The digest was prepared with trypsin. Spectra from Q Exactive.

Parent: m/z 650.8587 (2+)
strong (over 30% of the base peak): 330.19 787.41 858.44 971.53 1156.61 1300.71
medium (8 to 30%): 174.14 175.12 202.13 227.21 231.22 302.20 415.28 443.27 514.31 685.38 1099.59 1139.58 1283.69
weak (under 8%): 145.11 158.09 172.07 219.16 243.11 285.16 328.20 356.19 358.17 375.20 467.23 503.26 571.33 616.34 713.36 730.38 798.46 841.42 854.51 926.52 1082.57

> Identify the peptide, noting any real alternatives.
[+144.1021]-GQIAGNLQAER [confident, 99%]

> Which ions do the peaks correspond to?
y1+ 175.12
y3+ 375.20
y4+ 503.26
y5+ 616.34
y6+ 730.38
y7+ 787.41
y8+ 858.44
y9+ 971.53
y10+ 1099.59
b1+ 202.13
b2+ 330.19
b3+ 443.27
b4+ 514.31
b5+ 571.33
b6+ 685.38
b7+ 798.46
b8+ 926.52
y1-NH3+ 158.09
y3-NH3+ 358.17
y6-NH3+ 713.36
y8-NH3+ 841.42
y10-NH3+ 1082.57
a1+ 174.14
a2+ 302.20
a3+ 415.28
parent+ 1300.71
int(GN) 172.07
int(AGN) 243.11
int(GNL) 285.16
int(NLQ) 356.19
cleaved tag 145.11